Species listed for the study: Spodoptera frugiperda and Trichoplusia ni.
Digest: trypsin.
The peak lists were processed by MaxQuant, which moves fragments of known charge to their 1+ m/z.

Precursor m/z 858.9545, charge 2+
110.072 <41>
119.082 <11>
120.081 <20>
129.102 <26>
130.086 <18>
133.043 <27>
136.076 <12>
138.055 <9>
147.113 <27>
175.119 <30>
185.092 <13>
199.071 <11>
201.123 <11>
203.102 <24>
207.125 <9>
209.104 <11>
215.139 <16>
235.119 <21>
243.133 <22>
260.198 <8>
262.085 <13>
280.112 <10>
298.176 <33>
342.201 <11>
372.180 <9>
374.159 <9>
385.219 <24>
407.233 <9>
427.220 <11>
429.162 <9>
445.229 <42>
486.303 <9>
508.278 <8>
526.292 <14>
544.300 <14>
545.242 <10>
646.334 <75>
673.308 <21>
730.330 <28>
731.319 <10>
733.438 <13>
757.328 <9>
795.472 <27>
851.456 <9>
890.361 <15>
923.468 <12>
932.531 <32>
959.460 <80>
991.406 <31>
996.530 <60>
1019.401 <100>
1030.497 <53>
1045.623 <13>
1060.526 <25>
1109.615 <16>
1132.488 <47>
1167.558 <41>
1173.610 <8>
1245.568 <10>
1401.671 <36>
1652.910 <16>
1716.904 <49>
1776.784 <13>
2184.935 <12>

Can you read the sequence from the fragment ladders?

A neutral mass of 1715.894 Da follows from the precursor at m/z 858.9545 with charge 2+.

From the C-terminus, the y series, with water plus one proton (19.018) as its origin:
y1 147.113: +128.095 = K
y2 260.198: +113.085 = L/I
y3 407.233: +147.035 = M(+15.99)
y ion 923.468: +516.235 = a gap, left open
y ion 1060.526: +137.058 = H
y ion 1173.610: +113.084 = L/I
Remaining mass between the last y ion and MH+: 543.29 = a gap, left open

In the b series, reading runs from the N-terminus and begins at a proton (1.007):
b2 203.102: +202.095 = a gap (could be A + M, or T + T, in either order)
b4 445.229: +242.127 = a gap (could be E + L/I, or K + N, in either order)
b5 544.300: +99.071 = V
b ion 851.456: +307.156 = a gap, left open

Given the precursor mass, the b ion at 851.456 and the y ion at 923.468 break bonds that are 57.01 apart: G
Given the precursor mass, the b ion at 851.456 and the y ion at 407.233 break bonds that are 459.22 apart: a gap, left open

Putting the steps together: <202.095><242.127>VLHG<459.22>M(ox)LK. This is not a full sequence. Any L could be I.

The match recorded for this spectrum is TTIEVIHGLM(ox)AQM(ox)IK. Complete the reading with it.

TT weighs 202.095, for the gap of 202.095.
IE weighs 242.127, for the gap of 242.127.
LM(ox)AQ weighs 459.215, for the gap of 459.22.
Total: 1715.895 Da calculated, 1715.894 Da from the precursor.

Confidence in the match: very high, 99%
What each peak is:
996.530	y9-CH4SO
1716.904	precursor
445.229	b4
110.072	imm(H)
298.176	b3-H2O
147.113	y1
129.102	y1-H2O
1060.526	y9
203.102	b2
130.086	y1-NH3
1109.615	y10-CH4SO
526.292	b5-H2O
544.300	b5
185.092	b2-H2O
923.468	y8
427.220	b4-H2O
342.201	int. IEV
407.233	y3
851.456	b8
260.198	y2
1173.610	y10